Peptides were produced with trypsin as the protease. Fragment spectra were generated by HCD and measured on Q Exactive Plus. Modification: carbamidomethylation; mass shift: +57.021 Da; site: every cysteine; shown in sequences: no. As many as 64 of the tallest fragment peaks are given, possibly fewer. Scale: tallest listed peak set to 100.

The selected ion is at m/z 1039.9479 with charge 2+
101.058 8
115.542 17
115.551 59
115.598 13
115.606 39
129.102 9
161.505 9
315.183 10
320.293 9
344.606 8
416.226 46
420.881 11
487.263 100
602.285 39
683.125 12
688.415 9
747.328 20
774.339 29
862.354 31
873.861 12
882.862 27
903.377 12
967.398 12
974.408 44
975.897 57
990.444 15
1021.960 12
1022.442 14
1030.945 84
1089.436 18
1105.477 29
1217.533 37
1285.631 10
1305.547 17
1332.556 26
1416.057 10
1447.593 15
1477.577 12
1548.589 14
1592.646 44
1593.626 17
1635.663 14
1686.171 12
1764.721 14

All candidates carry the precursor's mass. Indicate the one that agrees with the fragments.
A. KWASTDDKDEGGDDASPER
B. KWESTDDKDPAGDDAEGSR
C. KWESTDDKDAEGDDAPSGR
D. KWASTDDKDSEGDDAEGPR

The answer is KWESTDDKDAEGDDAPSGR, option C. b and y ions with a match: 5 for A, 14 for B, 21 for C and 4 for D.

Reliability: 99%
Matched peaks: 315.183 [b2]; 416.226 [y4]; 487.263 [y5]; 602.285 [y6]; 747.328 [b6]; 774.339 [y8]; 862.354 [b7]; 873.861 [y17-H2O²⁺]; 882.862 [y17²⁺]; 903.377 [y9]; 967.398 [y18-NH3²⁺]; 974.408 [y10]; 975.897 [y18²⁺]; 990.444 [b8]; 1030.945 [precursor-H2O²⁺]; 1089.436 [y11]; 1105.477 [b9]; 1217.533 [y12]; 1305.547 [b11]; 1332.556 [y13]; 1447.593 [y14]; 1592.646 [b14]; 1635.663 [y16]; 1764.721 [y17]